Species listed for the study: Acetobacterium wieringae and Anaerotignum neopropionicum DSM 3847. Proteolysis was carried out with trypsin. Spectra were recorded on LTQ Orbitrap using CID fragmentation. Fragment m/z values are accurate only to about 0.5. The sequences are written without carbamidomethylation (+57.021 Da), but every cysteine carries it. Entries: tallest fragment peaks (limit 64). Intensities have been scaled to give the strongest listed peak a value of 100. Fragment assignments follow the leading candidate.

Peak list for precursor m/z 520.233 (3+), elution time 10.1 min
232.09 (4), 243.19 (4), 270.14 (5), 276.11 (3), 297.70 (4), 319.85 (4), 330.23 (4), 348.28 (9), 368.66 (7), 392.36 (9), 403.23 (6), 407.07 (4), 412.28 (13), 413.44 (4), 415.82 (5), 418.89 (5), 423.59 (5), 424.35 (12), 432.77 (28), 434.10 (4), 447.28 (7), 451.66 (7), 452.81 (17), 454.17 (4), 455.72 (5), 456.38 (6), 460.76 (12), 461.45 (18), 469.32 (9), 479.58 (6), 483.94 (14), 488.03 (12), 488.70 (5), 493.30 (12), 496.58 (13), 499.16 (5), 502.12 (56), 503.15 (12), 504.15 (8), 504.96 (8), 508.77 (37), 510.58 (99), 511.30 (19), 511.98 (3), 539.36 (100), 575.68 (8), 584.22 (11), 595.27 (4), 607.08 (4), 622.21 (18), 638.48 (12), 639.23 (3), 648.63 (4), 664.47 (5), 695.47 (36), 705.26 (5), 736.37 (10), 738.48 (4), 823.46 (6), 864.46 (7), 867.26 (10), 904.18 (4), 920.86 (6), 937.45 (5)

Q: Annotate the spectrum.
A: 392.36 y3 | 539.36 y4 | 638.48 y5 | 695.47 y6 | 348.28 y6(2+) | 823.46 y7 | 412.28 y7(2+) | 937.45 y8 | 469.32 y8(2+) | 736.37 b6 | 864.46 b7 | 432.77 b7(2+) | 461.45 b8(2+) | 510.58 b9(2+) | 584.22 b10(2+) | 664.47 b11(2+) | 502.12 b9-H2O(2+) | 575.68 b10-H2O(2+)

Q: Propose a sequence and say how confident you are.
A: NHQEINQGVM[Oxidation]CGR
Est. probability: 99%